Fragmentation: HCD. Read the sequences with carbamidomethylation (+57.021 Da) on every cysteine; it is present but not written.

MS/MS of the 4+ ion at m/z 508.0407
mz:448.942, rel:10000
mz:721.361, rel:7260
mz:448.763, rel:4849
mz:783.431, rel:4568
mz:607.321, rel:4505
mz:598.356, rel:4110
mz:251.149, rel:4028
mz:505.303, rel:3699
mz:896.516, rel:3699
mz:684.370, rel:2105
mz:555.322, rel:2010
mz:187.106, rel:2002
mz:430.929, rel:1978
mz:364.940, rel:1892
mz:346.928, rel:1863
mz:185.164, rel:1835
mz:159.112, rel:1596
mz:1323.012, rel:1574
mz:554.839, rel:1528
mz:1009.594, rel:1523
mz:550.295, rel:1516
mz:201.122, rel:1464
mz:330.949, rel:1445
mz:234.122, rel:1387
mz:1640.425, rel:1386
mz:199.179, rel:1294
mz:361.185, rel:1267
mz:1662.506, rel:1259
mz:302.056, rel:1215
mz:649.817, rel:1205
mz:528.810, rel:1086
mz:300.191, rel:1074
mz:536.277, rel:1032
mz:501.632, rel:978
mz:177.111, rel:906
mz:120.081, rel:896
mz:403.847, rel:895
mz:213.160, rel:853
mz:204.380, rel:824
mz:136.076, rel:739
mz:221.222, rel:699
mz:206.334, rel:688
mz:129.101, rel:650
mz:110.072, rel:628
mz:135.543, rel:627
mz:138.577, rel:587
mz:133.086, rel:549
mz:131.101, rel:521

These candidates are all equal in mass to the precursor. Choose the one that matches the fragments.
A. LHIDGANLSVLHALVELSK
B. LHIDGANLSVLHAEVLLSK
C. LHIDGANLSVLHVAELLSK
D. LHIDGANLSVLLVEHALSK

(D)
Per candidate, the matched b and y ions number 11 for A, 11 for B, 11 for C and 14 for D.

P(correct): 0.99
What each peak is: 110.072 [immonium H], 129.101 [y1-H2O], 159.112 [internal-SV-CO], 185.164 [internal-VL-CO], 187.106 [internal-SV], 201.122 [y4-NH3++], 213.160 [internal-VL], 251.149 [b2], 300.191 [internal-LSV], 361.185 [b7++], 448.763 [y8++], 505.303 [y9++], 536.277 [b5], 554.839 [y10++], 555.322 [y5], 598.356 [y11++], 607.321 [b6], 684.370 [y6], 721.361 [b7], 783.431 [y7], 896.516 [y8], 1009.594 [y9]